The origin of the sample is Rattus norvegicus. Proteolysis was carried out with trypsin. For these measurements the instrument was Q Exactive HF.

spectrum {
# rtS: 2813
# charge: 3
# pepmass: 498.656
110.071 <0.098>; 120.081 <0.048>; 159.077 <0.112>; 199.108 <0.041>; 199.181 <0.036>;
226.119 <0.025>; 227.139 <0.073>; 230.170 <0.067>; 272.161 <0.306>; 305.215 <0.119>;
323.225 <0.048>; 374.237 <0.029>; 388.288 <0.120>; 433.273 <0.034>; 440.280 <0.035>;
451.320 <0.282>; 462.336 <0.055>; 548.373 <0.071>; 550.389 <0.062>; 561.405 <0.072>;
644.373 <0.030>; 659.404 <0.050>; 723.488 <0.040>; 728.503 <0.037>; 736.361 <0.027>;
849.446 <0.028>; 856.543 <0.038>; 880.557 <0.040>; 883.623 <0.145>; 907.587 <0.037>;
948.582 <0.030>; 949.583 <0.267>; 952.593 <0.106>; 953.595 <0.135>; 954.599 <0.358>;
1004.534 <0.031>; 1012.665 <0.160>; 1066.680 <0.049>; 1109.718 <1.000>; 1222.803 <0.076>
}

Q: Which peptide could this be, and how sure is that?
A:
* SAIIPEK[TMTpro]K[TMTpro], confident, 99%

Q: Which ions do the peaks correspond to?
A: 1109.72 is y4 | 272.16 is b3 | 451.32 is y1 | 1012.67 is y3 | 883.62 is y2 | 305.22 is tag ion | 159.08 is b2 | 1222.80 is y5 | 659.40 is internal-PEK[TMTpro]